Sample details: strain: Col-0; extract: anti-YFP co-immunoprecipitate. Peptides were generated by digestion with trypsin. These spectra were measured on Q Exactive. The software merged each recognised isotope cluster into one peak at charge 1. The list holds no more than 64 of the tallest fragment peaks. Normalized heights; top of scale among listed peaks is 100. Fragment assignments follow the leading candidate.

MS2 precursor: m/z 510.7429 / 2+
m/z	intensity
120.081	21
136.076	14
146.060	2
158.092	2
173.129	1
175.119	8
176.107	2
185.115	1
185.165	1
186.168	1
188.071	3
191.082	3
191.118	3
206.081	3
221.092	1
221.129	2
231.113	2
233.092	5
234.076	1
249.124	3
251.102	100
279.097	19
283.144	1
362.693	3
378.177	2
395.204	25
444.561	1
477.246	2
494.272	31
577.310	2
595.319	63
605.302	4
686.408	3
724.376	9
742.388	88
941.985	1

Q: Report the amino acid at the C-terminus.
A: Arginine, R.

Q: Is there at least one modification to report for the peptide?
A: Nope.

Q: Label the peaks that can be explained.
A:
* 175.119 = y1
* 395.204 = y3
* 494.272 = y4
* 595.319 = y5
* 742.388 = y6
* 279.097 = b2
* 158.092 = y1-NH3
* 378.177 = y3-NH3
* 477.246 = y4-NH3
* 577.310 = y5-H2O
* 724.376 = y6-H2O
* 362.693 = y6-H2O++
* 251.102 = a2
* 221.092 = int GY
* 221.129 = int FT-CO
* 231.113 = int FT-H2O
* 249.124 = int FT
* 120.081 = immonium F
* 136.076 = immonium Y

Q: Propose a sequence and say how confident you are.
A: DYFTVGYR
Chance of being right: 0.99

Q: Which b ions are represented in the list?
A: b2.

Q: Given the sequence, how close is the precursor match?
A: By calculation the m/z is 510.7429, which means an error of 0.0 ppm.

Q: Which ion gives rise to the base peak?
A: Peak at m/z 251.102, assigned a2: the first 2 residues (DY), charge 1+, minus CO.